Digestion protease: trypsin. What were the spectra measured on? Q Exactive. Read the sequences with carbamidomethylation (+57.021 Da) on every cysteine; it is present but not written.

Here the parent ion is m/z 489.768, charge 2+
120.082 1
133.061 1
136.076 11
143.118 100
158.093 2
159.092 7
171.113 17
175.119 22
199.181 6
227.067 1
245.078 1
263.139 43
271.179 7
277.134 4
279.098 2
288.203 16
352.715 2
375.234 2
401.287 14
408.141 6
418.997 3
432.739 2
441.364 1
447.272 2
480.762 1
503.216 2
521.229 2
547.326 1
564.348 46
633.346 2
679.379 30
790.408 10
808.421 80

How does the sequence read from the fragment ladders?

The neutral mass calculated from the precursor m/z 489.768 and charge 2+ is 977.521 Da.

The y series is read from the C-terminus and starts from water plus a proton (19.018):
y1 175.119: +156.101 = R
y2 288.203: +113.084 = L/I
y3 401.287: +113.084 = L/I
y4 564.348: +163.061 = Y
y5 679.379: +115.031 = D
y6 808.421: +129.042 = E
From the final y ion to the full peptide (MH+): 170.11 = possibly A + V, or G + L/I (order not shown)

Together the steps give [170.11]EDYLLR, with each open stretch written as its mass. L is written for L/I.

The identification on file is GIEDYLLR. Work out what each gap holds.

170.11 = GI (calculated 170.106)
Its calculated mass is 977.518 Da, and the precursor gives 977.521.

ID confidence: firm, 99%
Assignments: 136.076 is Y immonium | 143.118 is a2 | 158.093 is y1-NH3 | 171.113 is b2 | 175.119 is y1 | 227.067 is int ED-H2O | 245.078 is int ED | 271.179 is y2-NH3 | 279.098 is int DY | 288.203 is y2 | 401.287 is y3 | 408.141 is int EDY | 480.762 is precursor-H2O(2+) | 521.229 is int IEDY | 547.326 is y4-NH3 | 564.348 is y4 | 679.379 is y5 | 790.408 is y6-H2O | 808.421 is y6